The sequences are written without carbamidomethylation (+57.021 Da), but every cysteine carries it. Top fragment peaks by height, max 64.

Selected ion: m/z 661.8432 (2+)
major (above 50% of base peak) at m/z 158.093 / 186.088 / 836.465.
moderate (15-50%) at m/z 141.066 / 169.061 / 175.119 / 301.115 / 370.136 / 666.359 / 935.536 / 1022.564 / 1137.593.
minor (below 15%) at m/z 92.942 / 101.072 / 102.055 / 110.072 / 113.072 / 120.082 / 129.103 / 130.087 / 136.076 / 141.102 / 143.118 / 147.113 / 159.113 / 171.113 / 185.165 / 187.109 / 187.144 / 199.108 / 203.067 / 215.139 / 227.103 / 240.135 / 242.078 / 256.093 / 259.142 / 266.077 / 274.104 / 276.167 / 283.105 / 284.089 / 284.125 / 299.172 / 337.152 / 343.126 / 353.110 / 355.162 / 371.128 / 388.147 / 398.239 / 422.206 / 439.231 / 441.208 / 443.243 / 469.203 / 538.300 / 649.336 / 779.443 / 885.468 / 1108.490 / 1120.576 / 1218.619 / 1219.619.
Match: NADSVGIQVYTR
Confidence in the match: 0.99
Modifications: none; Formula: C56H91N17O20; Matched intensity: 77%; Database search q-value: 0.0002; Precursor neutral mass: 1321.672 Da
Assigned peaks: 175.119 y1, 276.167 y2, 439.231 y3, 538.300 y4, 666.359 y5, 779.443 y6, 836.465 y7, 935.536 y8, 1022.564 y9, 1137.593 y10, 186.088 b2, 301.115 b3, 388.147 b4, 259.142 y2-NH3, 422.206 y3-NH3, 649.336 y5-NH3, 1120.576 y10-NH3, 169.061 b2-NH3, 283.105 b3-H2O, 284.089 b3-NH3, 370.136 b4-H2O, 469.203 b5-H2O, 158.093 a2, 143.118 GI-CO internal, 159.113 SV-CO internal, 171.113 GI internal, 187.109 SV internal, 203.067 DS internal, 256.093 ADS-H2O internal, 274.104 ADS internal, 299.172 GIQ internal, 398.239 VGIQ internal, 101.072 imm. Q, 136.076 imm. Y

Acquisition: Protease: trypsin. Spectra from Q Exactive HF.